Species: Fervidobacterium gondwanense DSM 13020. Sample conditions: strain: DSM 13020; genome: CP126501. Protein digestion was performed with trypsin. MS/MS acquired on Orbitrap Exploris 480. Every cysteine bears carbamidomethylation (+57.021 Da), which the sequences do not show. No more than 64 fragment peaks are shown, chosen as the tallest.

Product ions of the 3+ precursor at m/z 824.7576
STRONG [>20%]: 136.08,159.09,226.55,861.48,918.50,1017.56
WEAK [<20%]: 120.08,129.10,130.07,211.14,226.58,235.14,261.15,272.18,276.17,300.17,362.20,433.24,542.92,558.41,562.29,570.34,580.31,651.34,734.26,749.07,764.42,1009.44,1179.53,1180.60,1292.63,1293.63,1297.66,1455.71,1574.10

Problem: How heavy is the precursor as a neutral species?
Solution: In daltons, 2471.251, from (m/z − 1.00728) × 3.

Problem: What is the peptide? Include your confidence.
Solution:
1. FKDPDGYWIGLYVGPLAFATNK - 99%

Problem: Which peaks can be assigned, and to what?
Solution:
  918.50 y9+
  136.08 immonium Y
  159.09 immonium W
  861.48 y8+
  1017.56 y10+
  129.10 y1-H2O+
  651.34 y6+
  580.31 y5+
  120.08 immonium F
  1009.44 b8+
  1293.63 b11+ iso1
  362.20 y3+
  1292.63 b11+
  433.24 y4+
  272.18 int(WI-CO)
  1455.71 b12+
  1179.53 b10+
  211.14 int(PL)
  764.42 y7+
  261.15 y2+
  276.17 b2+
  300.17 int(WI)
  562.29 y5-H2O+

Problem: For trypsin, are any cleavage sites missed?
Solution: The count is 1, after K2.